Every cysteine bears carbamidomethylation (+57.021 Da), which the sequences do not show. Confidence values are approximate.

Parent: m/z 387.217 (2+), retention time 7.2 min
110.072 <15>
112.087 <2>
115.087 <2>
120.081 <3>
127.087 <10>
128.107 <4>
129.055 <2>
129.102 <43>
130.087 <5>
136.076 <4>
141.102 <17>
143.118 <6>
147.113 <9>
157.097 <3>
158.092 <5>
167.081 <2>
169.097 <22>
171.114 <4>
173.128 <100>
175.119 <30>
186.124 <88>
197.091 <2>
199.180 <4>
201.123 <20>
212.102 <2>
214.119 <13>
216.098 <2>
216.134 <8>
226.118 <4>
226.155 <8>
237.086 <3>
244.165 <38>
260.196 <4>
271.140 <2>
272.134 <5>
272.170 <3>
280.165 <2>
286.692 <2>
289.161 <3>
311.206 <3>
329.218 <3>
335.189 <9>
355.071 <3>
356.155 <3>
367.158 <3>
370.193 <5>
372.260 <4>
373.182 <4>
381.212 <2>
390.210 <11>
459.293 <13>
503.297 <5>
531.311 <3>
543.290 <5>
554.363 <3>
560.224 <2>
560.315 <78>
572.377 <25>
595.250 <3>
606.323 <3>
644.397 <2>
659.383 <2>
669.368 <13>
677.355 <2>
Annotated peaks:
175.119,y1
289.161,y2
390.210,y3
503.297,y4
560.315,y5
659.383,y6
214.119,b2
271.140,b3
158.092,y1-NH3
272.134,y2-NH3
373.182,y3-NH3
543.290,y5-NH3
197.091,b2-NH3
186.124,a2
112.087,Imm-R-NH3
Sequence: NVGLTNR (prob. 99%)
Molecular formula: C31H56N12O11 | Bonds covered: 6 of 6 | Precursor neutral mass: 772.419 Da

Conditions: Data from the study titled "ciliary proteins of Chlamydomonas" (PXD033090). Organism: Chlamydomonas reinhardtii. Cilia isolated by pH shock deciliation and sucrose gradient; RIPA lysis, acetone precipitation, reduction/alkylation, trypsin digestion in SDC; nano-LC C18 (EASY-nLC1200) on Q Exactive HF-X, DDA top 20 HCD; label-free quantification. The sample: strain: 21gr (CC-1690, mt+); genotype: wild type; material: cilia. Digestion was done with trypsin. Precursors were fragmented using HCD.